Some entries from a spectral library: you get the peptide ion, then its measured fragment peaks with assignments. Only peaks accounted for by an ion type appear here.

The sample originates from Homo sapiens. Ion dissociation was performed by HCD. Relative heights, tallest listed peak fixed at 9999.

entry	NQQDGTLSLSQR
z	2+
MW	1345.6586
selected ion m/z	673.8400
mz Intensity ion
1104.567 9999 y(10)
1087.544 2836 y(10)-NH3
976.508 8926 y(9)
958.491 1029 y(9)-H2O
861.480 9086 y(8)
804.455 2500 y(7)
703.413 5673 y(6)
590.327 8606 y(5)
503.294 2763 y(4)
390.210 3771 y(3)
371.169 939 b(3)
354.139 834 b(3)-NH3
303.178 948 y(2)
243.109 7532 b(2)
226.083 6355 b(2)-NH3
225.099 753 b(2)-H2O
175.119 4938 y(1)
159.077 913 int(GT)
131.082 599 int(GT-CO)
//
ID confidence: firm, 99%

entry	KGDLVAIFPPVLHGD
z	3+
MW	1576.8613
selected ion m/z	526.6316
mz Intensity ion
881.456 851 y(8)
844.498 2418 b(8)
734.385 9999 y(7)
697.426 8329 b(7)
669.433 1200 a(7)
637.333 6479 y(6)
584.342 4726 b(6)
556.346 769 a(6)
544.327 1144 int(PPVLH)
540.274 274 y(5)
513.304 1665 b(5)
447.276 1001 int(PVLH)
441.208 1340 y(4)
414.236 352 b(4)
407.268 1431 int(PPVL)
396.224 204 b(4)-H2O
367.697 6625 y(7)(2+)
328.127 3376 y(3)
319.170 1893 y(6)(2+)
301.150 285 b(3)
294.182 821 int(PPV)
286.143 287 int(GDL)
251.152 352 int(LH)
245.129 180 int(FP)
217.135 386 int(FP-CO)
197.129 187 int(PV)
195.088 192 int(HG)
191.067 200 y(2)
120.081 9516 imm F
110.072 886 imm H
//
ID confidence: firm, 99%